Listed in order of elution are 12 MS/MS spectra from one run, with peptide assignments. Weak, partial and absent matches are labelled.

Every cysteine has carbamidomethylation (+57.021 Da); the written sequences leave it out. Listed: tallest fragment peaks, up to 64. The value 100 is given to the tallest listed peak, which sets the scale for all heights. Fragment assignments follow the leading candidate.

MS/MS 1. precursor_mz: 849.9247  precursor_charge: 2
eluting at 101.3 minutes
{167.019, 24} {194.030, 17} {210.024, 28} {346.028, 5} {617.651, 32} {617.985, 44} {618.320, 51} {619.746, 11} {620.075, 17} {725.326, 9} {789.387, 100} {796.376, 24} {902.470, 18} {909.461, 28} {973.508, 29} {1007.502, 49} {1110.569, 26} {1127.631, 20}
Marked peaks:
789.387	y7
796.376	b8
902.470	y8
909.461	b9
973.508	y9
1110.569	y10
Putative IDs:
* ATCLAAHALPPEYAGR selected as M+1, 90%
Bonds covered: 4 of 15
Protein match: Imidazolonepropionase (hutI, Q88CZ9)
Position in protein: 165-180
Species: Pseudomonas putida
Observed mass: 1697.835 Da (M+1 peak)

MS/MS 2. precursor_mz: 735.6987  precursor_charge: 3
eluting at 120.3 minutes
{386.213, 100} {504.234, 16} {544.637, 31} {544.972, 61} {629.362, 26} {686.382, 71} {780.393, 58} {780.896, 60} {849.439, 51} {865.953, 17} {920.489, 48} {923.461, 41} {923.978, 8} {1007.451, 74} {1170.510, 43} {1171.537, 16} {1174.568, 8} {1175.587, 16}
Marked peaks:
504.234	b11^2
629.362	y6
686.382	y7
849.439	y8
920.489	y9
1007.451	b11
1170.510	b12
Putative IDs:
* RYSADAGTGGAYLAYGPGQISK selected as M+2, 90%
Bonds covered: 6 of 21
Protein match: Tryptophan 2-monooxygenase (PP_4983, Q88D45)
Position in protein: 390-411
Species: Pseudomonas putida
Observed mass: 2204.074 Da (M+2 peak)

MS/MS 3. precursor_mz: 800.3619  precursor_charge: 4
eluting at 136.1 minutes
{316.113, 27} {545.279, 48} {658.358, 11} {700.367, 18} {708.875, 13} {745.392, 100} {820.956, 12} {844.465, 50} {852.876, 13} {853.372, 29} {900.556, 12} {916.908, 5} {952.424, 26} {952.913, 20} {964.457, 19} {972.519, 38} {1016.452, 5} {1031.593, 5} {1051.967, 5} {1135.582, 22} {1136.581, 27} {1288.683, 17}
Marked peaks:
852.876	y16^2
853.372	y16^2 13C
916.908	y17^2
952.424	y18^2
964.457	b10
1016.452	y19^2
1051.967	y20^2
Putative IDs:
* AYRGMGSLGAMAQAQGSSDRYFQDSSAGAEK selected as M+1, 55%
Observed mass: 3197.418 Da (M+1 peak)

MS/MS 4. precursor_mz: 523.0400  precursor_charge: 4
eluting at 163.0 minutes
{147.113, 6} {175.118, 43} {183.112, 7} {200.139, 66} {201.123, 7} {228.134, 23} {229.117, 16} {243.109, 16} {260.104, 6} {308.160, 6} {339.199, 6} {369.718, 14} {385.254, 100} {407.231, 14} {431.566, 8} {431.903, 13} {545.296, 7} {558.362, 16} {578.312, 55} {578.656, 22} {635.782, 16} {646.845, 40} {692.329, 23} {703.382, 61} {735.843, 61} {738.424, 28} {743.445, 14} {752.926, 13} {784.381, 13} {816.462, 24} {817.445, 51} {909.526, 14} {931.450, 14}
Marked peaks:
175.118	y1
200.139	int NL-CO
201.123	int VE-CO
228.134	int NL
229.117	int VE
243.109	b3
385.254	y3
431.566	y11^3
431.903	y11^3 13C
545.296	y14^3
578.312	y10^2
646.845	y11^2
703.382	y12^2
752.926	y13^2
817.445	y14^2
Putative IDs:
* AGNLVEVLHAYRPPADPIR selected as M+1, 90%
Bonds covered: 8 of 18
Protein match: Transcriptional regulator, LysR family (PP_3170, Q88I31)
Position in protein: 253-271
Species: Pseudomonas putida
Observed mass: 2088.131 Da (M+1 peak)

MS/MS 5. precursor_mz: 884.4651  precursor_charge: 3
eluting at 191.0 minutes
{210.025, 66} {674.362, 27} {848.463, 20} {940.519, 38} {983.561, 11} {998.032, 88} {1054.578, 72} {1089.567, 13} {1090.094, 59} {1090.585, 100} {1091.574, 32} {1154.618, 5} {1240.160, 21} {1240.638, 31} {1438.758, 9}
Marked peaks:
674.362	y6
848.463	y15^2
940.519	y17^2
983.561	y9
998.032	y18^2
1054.578	y19^2
1090.094	y20^2
1240.160	y23^2
Putative IDs:
* ATN[Deamidated]GQALDLAAVEREQPLVPSFAPR, 30%
* ATNGQ[Deamidated]ALDLAAVEREQPLVPSFAPR, 10%
Observed mass: 2650.373 Da

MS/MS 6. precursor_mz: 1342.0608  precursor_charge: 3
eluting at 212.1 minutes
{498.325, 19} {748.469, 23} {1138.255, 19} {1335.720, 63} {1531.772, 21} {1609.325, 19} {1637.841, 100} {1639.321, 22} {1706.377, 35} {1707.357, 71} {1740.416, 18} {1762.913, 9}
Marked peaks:
498.325	b5
748.469	b7
1335.720	parent-NH3^3
1609.325	y29^2
1637.841	y30^2
1706.377	y31^2
1762.913	y32^2
Putative IDs:
* ATLLVLHGPNLNLLGTREPGHYGAVTLAQINQDLEQR selected as M+2, 60%
Observed mass: 4023.161 Da (M+2 peak)

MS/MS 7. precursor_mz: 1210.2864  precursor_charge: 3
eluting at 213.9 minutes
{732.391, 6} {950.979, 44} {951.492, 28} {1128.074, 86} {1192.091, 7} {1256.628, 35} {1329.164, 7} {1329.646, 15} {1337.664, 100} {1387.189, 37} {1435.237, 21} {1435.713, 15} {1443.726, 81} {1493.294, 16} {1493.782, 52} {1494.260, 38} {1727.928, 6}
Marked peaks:
732.391	y6
950.979	y16^2
1128.074	y19^2
1192.091	y20^2
1329.164	y22-NH3^2
1337.664	y22^2
1387.189	y23^2
1435.237	y24-NH3^2
1443.726	y24^2
1493.294	y25^2
Putative IDs:
* ATGEGNLVLVYQQPWAPEVRPVQTFDCAIRVN selected as M+1, 85%
Bonds covered: 8 of 31
Protein match: Proteinase inhibitor I42 chagasin domain-containing protein (PP_1442, Q88MX6)
Position in protein: 99-130
Species: Pseudomonas putida
Observed mass: 3627.837 Da (M+1 peak)

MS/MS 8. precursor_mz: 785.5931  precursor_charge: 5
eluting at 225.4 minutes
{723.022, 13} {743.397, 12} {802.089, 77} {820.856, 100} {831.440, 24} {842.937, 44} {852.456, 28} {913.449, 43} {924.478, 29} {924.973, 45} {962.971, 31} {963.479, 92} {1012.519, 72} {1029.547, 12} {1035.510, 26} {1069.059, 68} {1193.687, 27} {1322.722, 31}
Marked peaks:
802.089	y22^3
913.449	y16^2
962.971	y17^2
963.479	y26^3
1012.519	y18^2
1069.059	y19^2
Putative IDs:
* AEVFDFPVEYYASPAVIVVNASDERIHDAKDLEGR selected as M+2, 60%
Observed mass: 3922.929 Da (M+2 peak)

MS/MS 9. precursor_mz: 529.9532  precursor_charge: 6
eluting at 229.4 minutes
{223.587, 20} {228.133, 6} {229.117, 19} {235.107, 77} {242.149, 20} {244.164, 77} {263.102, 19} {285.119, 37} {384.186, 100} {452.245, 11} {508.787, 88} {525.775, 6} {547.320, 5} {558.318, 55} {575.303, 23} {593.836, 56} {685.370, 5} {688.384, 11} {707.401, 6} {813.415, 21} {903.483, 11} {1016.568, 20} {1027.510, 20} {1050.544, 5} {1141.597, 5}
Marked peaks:
228.133	int LN
229.117	int ID
235.107	int DF-CO
242.149	int GIA
244.164	y2
263.102	int DF
285.119	b3-H2O
384.186	b4-H2O
452.245	y8^2
508.787	y9^2
558.318	y10^2
593.836	y11^2
688.384	y6
707.401	y14^2
903.483	y8
1016.568	y9
Putative IDs:
* NSTVIDVEGRELIDFAGGIAVLNTGHLHPK selected as M+2, 60%
Observed mass: 3173.676 Da (M+2 peak)

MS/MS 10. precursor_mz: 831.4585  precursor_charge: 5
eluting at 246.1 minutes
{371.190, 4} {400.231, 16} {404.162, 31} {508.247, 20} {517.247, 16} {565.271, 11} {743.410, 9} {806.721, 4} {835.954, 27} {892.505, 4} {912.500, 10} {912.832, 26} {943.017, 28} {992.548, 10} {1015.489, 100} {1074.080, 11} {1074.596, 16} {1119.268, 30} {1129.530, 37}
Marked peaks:
371.190	b4
743.410	y13^2
835.954	y15^2
892.505	y16^2
943.017	y17^2
992.548	y18^2
1074.080	y19^2
Putative IDs:
* VAEAAVVGVPHDIKGQGIYVYVTLNAGIEASEQLRLELK selected as M+3, 60%
Observed mass: 4152.256 Da (M+3 peak)

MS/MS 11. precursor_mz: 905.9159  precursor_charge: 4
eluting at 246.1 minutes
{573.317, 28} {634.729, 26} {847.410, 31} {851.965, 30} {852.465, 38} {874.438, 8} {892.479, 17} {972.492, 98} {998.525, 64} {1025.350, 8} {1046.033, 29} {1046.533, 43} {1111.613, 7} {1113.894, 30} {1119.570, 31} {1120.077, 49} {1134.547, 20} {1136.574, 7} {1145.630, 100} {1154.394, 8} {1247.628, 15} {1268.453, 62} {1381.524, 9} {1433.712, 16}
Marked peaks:
634.729	b10^2
874.438	y14^2
972.492	y16^2
1025.350	b8
1046.033	y17^2
1046.533	y17^2 13C
1119.570	y18^2
1120.077	y18^2 13C
1134.547	y9
1154.394	b9
1247.628	y10
1268.453	b10
1381.524	b11
1433.712	y11
Putative IDs:
* YYDHMDAEENIFFPVADKWLSDTQWQEIK selected as M+2, 90%
Bonds covered: 10 of 28
Protein match: Hemerythrin-like domain-containing protein (PP_0536, Q88QF8)
Position in protein: 120-148
Species: Pseudomonas putida
Observed mass: 3619.634 Da (M+2 peak)

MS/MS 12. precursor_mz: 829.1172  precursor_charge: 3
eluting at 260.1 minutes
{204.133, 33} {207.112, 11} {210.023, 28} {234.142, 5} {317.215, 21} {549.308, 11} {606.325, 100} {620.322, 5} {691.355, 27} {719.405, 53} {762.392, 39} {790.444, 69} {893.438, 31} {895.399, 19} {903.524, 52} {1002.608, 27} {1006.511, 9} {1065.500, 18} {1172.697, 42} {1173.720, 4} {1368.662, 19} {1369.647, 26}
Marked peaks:
204.133	y2
207.112	a2
317.215	y3
549.308	y5
606.325	y6
719.405	y7
790.444	y8
895.399	b9
903.524	y9
1002.608	y10
1065.500	b11
1172.697	y12
1368.662	b14
Putative IDs:
* SFQDGFGGVLGFVGIVLALGTMLGK selected as M+2, 99%
Bonds covered: 12 of 24
Protein match: D-gluconate transporter (gntT, Q88HE3)
Position in protein: 57-81
Species: Pseudomonas putida
Observed mass: 2484.330 Da (M+2 peak)

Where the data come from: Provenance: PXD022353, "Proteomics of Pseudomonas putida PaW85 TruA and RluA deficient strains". Species of origin: Pseudomonas putida KT2440. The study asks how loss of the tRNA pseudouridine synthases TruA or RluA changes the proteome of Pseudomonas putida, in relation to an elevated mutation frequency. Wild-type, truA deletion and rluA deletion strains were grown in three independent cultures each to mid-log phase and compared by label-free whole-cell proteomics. Recorded for this sample: strain: PaW85 (KT2440 isogenic); material: whole cells; genotype: truA deletion; medium: M9 glucose + casamino acids; time: mid-log phase. Protease used: trypsin. Data acquired on LTQ Orbitrap XL.